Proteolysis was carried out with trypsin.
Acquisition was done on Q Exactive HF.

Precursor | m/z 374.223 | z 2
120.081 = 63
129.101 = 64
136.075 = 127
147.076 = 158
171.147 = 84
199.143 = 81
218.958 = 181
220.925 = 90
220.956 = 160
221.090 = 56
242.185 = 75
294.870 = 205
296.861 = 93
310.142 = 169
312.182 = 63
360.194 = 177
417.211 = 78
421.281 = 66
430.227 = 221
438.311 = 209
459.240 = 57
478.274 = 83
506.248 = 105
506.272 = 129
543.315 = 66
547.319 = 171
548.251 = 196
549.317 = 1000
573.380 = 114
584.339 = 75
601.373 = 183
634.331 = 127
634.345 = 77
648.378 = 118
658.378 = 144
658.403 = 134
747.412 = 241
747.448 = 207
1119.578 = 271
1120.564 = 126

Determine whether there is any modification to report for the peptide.
No reportable modification.

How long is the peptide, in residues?
The peptide has 7 residues.

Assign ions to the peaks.
imm Y at 136.075 | y2 at 147.076 | b2 at 242.185 | y3 at 310.142 | b4-NH3 at 421.281 | b4 at 438.311 | y5 at 506.272 | a5 at 573.380 | b5-NH3 at 584.339 | b5 at 601.373 | b6 at 658.403 | p at 747.448

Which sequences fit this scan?
KLPVYGA [probable]

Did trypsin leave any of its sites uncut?
The enzyme failed to cut after K1, giving a count of 1.